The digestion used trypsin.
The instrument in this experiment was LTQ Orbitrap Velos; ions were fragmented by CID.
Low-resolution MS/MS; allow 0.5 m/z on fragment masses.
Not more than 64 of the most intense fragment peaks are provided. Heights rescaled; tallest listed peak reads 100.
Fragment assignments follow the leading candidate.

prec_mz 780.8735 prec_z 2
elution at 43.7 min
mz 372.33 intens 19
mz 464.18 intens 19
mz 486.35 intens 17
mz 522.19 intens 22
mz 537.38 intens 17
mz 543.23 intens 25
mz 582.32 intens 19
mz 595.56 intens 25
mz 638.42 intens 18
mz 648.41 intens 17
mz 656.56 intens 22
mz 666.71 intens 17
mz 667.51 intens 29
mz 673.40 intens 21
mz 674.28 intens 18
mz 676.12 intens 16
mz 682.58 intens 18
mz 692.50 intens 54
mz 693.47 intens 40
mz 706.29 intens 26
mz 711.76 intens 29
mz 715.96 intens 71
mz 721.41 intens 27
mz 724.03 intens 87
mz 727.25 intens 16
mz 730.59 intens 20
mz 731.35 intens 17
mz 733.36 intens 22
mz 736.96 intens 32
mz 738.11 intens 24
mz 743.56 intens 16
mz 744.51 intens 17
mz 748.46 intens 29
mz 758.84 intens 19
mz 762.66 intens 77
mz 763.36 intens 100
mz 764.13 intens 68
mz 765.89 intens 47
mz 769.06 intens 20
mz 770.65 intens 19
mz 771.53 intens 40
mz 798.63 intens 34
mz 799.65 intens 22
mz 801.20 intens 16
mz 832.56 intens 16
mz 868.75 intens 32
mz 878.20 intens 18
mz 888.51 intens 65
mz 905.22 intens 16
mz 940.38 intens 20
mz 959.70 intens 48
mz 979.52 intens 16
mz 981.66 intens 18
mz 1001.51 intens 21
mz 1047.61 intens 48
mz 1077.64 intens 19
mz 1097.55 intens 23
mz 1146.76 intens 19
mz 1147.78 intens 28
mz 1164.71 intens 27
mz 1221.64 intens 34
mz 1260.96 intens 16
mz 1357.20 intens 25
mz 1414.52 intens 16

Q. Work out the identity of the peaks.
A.
638.42  y5
888.51  y7
1001.51  y8
1164.71  y9
1221.64  y10
724.03  y12++
673.40  b6
543.23  b5-NH3
771.53  precursor-H2O++

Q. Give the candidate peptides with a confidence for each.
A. NPQGYISYSNVYR
Match confidence: 99%

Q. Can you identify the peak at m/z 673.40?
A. m/z: 673.40 | Ion: b6 | Description: the first 6 residues (NPQGYI), charge 1+

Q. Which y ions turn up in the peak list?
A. y5, y7, y8, y9, y10 and y12.